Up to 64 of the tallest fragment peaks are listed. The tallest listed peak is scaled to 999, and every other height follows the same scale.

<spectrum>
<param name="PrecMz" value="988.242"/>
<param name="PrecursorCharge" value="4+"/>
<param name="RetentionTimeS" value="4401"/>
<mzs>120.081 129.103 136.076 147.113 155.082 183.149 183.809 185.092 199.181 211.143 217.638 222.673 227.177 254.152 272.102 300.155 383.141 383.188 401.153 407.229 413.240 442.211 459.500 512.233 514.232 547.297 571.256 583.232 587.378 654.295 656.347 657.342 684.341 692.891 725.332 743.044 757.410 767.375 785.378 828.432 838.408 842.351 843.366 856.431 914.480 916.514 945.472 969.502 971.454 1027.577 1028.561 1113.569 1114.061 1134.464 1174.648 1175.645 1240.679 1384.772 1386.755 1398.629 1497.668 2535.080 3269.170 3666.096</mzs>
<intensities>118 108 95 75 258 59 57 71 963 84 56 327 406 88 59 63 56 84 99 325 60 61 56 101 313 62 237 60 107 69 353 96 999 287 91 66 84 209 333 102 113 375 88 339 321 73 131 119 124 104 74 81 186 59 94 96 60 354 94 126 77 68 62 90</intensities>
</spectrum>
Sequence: LLTTSTEQHPNLC(+57.02)EVPGVEEQSDPLFIGGPRPTMAK isolated at M+1 - 0.35; or LLTTSTEQHPNLC(+57.02)EVPGVEEQ(+0.98)SDPLFIGGPRPTMAK - 0.10; or LLTTSTEQHPN(+0.98)LC(+57.02)EVPGVEEQSDPLFIGGPRPTMAK - 0.05
Observed mass: 3948.939 Da (M+1 peak)
Marked peaks, assuming the first: {"imm. F": 120.081, "y1-H2O": 129.103, "y1": 147.113, "a2": 199.181, "b2": 227.177, "int VPG": 254.152, "y5": 547.297, "y13++": 692.891, "y9": 914.480, "y10": 1027.577, "y21++": 1113.569, "y21++ M+1": 1114.061, "y11": 1174.648, "y11 M+1": 1175.645, "y13": 1384.772}

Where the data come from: In terms of species, the sample is from Homo sapiens. Sample details: material: colon tissue; method: LC-MS/MS, Q Exactive HF. The digestion used trypsin. Fragmentation | HCD.